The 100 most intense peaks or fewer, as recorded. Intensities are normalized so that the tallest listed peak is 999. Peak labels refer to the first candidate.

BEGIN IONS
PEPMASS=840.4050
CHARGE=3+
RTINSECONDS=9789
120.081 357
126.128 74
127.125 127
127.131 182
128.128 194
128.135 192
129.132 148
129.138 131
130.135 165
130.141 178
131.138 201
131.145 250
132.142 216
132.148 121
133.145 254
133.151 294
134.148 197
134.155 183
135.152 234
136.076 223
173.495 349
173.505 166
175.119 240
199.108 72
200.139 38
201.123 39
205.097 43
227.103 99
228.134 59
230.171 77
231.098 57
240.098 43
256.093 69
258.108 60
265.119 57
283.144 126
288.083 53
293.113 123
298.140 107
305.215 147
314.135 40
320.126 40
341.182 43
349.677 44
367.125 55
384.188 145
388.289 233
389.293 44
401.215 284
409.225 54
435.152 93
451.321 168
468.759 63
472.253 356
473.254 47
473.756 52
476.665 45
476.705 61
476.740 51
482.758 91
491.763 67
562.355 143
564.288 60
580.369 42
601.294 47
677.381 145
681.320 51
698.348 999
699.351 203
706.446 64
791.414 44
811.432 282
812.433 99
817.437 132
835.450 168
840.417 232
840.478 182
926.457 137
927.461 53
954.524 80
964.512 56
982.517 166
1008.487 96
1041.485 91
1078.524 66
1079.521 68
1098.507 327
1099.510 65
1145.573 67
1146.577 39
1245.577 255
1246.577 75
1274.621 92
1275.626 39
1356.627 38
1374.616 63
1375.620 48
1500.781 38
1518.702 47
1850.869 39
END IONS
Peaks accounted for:
y1 +R: 175.119
y3 +PE: 401.215
y4 +A: 472.253
y5 +E: 601.294
y6 +P: 698.348
y6++: 349.677
y7 +I: 811.432
y8 +D: 926.457
y9 +D: 1041.485
y10 +G: 1098.507
y11 +F: 1245.577
y12 +E: 1374.616
b2 +K[TMTpro]E: 562.355
b3 +D: 677.381
b5 +GT: 835.450
b6 +F: 982.517
b6++: 491.763
b7 +Y: 1145.573
b8 +E: 1274.621
y3-NH3: 384.188
y6-NH3: 681.320
b5-H2O: 817.437
b5-H2O++: 409.225
b6-H2O: 964.512
b6-H2O++: 482.758
b7-H2O++: 564.288
a6: 954.524
internal PE-CO: 199.108
internal FG: 205.097
internal PE: 227.103
internal YE-CO: 265.119
internal GDD: 288.083
internal YE: 293.113
internal PEA: 298.140
internal FGD: 320.126
internal FGDD: 435.152
immonium F: 120.081
immonium Y: 136.076
cleaved tag: 305.215
tag reporter: 126.128
tag reporter: 127.125
tag reporter: 127.131
tag reporter: 128.128
tag reporter: 128.135
tag reporter: 129.132
tag reporter: 129.138
tag reporter: 130.135
tag reporter: 130.141
tag reporter: 131.138
tag reporter: 131.145
tag reporter: 132.142
tag reporter: 132.148
tag reporter: 133.145
tag reporter: 133.151
tag reporter: 134.148
tag reporter: 134.155
tag reporter: 135.152
y4 isotope: 473.254
y6 isotope: 699.351
y7 isotope: 812.433
y8 isotope: 927.461
y10 isotope: 1099.510
b7 isotope: 1146.577
y11 isotope: 1246.577
b8 isotope: 1275.626
y12 isotope: 1375.620
Peptide matches:
1) K[TMTpro]EDGTFYEFGDDIPEAPER (prob. 99%)
Modifications: a TMTpro tag on K1 | Chemical formula: C106[13C]7H164N24[15N]2O39 | Monoisotopic mass: 2518.1825 Da | Explained intensity: 78% | Backbone bonds with an ion: 15 of 18 | Taxon: Mus musculus | Precursor neutral mass: 2518.193 Da

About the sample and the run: The sample material stems from Mus musculus. For digestion, trypsin was used. Fragmentation was carried out by HCD, with Orbitrap Fusion as the instrument.